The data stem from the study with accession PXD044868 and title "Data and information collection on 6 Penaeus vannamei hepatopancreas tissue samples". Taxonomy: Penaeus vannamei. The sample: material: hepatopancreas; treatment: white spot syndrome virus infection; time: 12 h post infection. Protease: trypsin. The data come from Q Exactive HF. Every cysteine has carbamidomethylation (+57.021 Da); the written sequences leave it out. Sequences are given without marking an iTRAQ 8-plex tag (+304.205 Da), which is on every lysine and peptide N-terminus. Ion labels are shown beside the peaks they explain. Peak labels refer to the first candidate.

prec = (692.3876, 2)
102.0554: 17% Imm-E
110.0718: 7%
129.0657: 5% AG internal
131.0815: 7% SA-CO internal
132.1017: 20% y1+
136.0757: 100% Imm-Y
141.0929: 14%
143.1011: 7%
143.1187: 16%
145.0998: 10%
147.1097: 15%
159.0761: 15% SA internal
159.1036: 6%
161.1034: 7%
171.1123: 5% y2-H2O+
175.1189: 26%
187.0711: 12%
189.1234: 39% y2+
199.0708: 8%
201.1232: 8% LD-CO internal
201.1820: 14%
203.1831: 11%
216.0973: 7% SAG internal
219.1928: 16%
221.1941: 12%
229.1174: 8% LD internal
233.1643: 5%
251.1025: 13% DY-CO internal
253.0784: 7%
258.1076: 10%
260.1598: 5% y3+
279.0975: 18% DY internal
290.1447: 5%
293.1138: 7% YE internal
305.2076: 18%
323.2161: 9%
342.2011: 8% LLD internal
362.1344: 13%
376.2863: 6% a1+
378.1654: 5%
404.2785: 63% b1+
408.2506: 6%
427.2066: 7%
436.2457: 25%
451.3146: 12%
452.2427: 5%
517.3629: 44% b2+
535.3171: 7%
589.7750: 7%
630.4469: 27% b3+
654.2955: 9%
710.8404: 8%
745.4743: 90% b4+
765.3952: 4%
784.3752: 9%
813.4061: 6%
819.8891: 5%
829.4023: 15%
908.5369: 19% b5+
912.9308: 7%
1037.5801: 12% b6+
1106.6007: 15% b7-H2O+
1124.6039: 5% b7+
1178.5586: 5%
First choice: VLLDYESAGL (0.99)
PTMs: only the fixed ones
Monoisotopic mass: 1382.7600 Da
Share of listed intensity explained: 59%
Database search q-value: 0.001
Protein match: Putative regucalcin-like (C7M84_013349, A0A3R7M6K0)
Position in protein: 181-190
Species: Penaeus vannamei
Measured neutral mass: 1382.761 Da
Order taken from the database: none